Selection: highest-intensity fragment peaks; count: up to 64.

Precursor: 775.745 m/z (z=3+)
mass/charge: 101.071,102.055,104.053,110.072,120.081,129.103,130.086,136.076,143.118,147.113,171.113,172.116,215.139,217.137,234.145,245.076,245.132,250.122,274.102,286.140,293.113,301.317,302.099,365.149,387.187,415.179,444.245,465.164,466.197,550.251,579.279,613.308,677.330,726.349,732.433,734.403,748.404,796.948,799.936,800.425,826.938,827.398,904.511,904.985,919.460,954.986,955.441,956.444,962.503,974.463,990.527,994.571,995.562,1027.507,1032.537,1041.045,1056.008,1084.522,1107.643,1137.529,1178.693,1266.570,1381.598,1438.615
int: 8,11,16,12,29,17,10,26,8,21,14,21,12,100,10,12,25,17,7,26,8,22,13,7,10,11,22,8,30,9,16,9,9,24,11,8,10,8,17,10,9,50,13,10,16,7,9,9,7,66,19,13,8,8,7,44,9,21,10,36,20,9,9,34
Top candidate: MITGDSQETAIAIASRLGLYSK [90%]
Mods: none
Formula: C100H169N27O34S
Intensity explained: 37%
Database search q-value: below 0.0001
Protein match: Calcium-transporting ATPase type 2C member 1 (Atp2c1, Q80XR2)
Position in protein: 567-588
Observed mass: 2324.213 Da
Residues whose order the peaks leave open: M1-I2, G4-D5, S6-Q7, T9-I11, A14-Y20
Fragment ions: 101.071 imm Q, 102.055 imm E, 104.053 imm M, 129.103 y_1-H2O, 130.086 y_1-NH3, 136.076 imm Y, 147.113 y_1, 217.137 a_2, 234.145 y_2, 245.132 b_2, 274.102 int(TGD), 387.187 int(ITGD), 732.433 y_14²⁺, 796.948 y_15²⁺, 904.511 y_17²⁺, 990.527 y_19²⁺, 994.571 y_9, 1032.537 y_20-NH3²⁺, 1041.045 y_20²⁺, 1107.643 y_10, 1178.693 y_11
Likely interfering peptide: IGDEYFTFITDCK [z=2] - 171.113 b_2, 250.122 y_2, 286.140 b_3, 365.149 y_3, 466.197 y_4, 579.279 y_5, 726.349 y_6, 827.398 y_7, 974.463 y_8, 1137.529 y_9, 1266.570 y_10, 1381.598 y_11, 1438.615 y_12

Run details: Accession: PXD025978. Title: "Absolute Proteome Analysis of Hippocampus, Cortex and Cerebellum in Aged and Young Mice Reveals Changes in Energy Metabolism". The specimen is from Mus musculus. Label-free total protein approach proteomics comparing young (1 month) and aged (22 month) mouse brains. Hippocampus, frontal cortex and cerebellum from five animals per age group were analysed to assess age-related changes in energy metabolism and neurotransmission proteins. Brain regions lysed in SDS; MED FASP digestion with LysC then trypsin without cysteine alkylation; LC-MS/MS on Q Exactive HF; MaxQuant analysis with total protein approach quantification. Experimental condition: strain: C57BL/10J; extract: SDS lysate, MED FASP LysC and trypsin digest. Cleaved with trypsin. Instrument used: Q Exactive HF. Fragmentation used: HCD.